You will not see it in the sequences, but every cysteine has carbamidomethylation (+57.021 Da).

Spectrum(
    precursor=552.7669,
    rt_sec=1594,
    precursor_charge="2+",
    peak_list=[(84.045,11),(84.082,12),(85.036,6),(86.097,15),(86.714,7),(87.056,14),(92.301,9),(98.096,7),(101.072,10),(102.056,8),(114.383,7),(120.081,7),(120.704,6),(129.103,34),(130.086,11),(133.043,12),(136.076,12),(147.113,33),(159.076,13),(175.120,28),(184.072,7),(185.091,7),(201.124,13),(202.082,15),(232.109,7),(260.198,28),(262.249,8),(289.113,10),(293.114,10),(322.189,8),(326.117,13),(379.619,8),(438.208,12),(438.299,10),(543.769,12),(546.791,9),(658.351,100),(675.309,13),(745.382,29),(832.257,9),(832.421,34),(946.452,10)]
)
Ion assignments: immonium E-H2O at 84.045, immonium N at 87.056, immonium E at 102.056, b_2+ at 159.076, y_1+ at 175.120, int NSS at 289.113, p-H2O++ at 543.769, y_6+ at 658.351, y_7+ at 745.382, y_8+ at 832.421, y_9+ at 946.452
Best candidate: TGNSSPASVER
ID confidence: 99%
Competing matches: none
Elemental formula: C43H73N15O19; Calculated mass: 1103.5207 Da; Mass error: -1.3 ppm; Share of listed intensity explained: 42%; Backbone bonds with an ion: 5 of 10; Measured neutral mass: 1103.519 Da; Order not shown by the fragments: T1-G2, P6-E10

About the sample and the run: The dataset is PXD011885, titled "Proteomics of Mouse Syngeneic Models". In terms of species, the sample is from Mus musculus. Cleavage enzyme: trypsin. Precursors were fragmented using HCD; instrument: Q Exactive.